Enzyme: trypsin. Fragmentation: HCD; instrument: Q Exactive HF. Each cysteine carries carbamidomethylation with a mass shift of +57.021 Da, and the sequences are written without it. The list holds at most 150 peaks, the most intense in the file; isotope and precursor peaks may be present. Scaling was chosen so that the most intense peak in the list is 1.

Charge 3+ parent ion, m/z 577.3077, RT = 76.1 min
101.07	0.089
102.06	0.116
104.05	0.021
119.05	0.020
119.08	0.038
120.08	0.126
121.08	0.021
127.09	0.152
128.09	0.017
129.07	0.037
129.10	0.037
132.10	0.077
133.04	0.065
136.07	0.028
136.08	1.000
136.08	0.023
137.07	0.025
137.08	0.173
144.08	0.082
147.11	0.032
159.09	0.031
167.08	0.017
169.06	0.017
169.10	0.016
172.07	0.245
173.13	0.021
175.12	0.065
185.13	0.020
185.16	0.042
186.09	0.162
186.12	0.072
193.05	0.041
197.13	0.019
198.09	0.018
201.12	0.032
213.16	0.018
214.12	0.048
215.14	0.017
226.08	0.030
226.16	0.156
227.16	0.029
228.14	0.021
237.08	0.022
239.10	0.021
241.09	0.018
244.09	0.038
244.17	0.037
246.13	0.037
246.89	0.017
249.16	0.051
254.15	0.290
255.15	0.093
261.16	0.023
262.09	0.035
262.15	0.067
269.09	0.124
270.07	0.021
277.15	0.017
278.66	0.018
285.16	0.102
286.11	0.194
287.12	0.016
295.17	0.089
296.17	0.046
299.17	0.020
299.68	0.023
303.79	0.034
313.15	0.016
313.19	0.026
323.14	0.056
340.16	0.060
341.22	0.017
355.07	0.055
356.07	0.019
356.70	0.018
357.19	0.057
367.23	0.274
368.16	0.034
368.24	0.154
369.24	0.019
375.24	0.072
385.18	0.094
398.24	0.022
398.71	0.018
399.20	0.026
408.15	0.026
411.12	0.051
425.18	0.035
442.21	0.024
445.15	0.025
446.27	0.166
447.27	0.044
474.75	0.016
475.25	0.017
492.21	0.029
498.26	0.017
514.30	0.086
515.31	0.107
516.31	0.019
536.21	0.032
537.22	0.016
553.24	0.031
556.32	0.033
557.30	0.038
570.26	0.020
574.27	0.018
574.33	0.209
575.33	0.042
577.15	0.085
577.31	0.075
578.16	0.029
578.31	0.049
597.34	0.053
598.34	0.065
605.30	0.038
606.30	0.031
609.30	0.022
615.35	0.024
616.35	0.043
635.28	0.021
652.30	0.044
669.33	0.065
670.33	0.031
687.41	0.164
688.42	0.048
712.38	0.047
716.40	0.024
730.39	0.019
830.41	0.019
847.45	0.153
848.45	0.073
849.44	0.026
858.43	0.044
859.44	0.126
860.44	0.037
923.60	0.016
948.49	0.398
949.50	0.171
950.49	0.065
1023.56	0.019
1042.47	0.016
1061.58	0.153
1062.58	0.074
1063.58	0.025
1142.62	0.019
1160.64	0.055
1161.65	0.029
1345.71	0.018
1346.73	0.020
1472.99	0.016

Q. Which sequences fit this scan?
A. [+43.0058]-QNVGQVITCLQALSR, 85% / anything else, 15%

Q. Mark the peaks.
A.
* 175.12 = y1
* 262.15 = y2
* 375.24 = y3
* 446.27 = y4
* 574.33 = y5
* 687.41 = y6
* 847.45 = y7
* 948.49 = y8
* 474.75 = y8++
* 1061.58 = y9
* 1160.64 = y10
* 172.07 = b1
* 286.11 = b2
* 385.18 = b3
* 442.21 = b4
* 570.26 = b5
* 669.33 = b6
* 556.32 = y5-H2O
* 557.30 = y5-NH3
* 278.66 = y5-H2O++
* 830.41 = y7-NH3
* 269.09 = b2-NH3
* 368.16 = b3-NH3
* 425.18 = b4-NH3
* 553.24 = b5-NH3
* 652.30 = b6-NH3
* 144.08 = a1
* 357.19 = a3
* 285.16 = int VGQ
* 313.19 = int LQA
* 341.22 = int QVI
* 398.24 = int GQVI
* 399.20 = int NVGQ
* 101.07 = Imm-Q
* 133.04 = Imm-C(cam)
* 287.12 = b2 isotope
* 447.27 = y4 isotope
* 475.25 = y8++ isotope
* 575.33 = y5 isotope
* 670.33 = b6 isotope
* 688.42 = y6 isotope
* 848.45 = y7 isotope
* 849.44 = y7 2nd isotope
* 949.50 = y8 isotope
* 950.49 = y8 2nd isotope
* 1062.58 = y9 isotope
* 1063.58 = y9 2nd isotope
* 1161.65 = y10 isotope

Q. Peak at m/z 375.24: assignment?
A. m/z 375.24 is assigned as y3, that is, the last 3 residues (LSR), charge 1+.

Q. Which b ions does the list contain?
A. b1, b2, b3, b4, b5 and b6.

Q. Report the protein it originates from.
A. Myophilin-like isoform X1 (LOC116302598, A0A6P8IMJ4, Actinia tenebrosa), residues 120 to 134.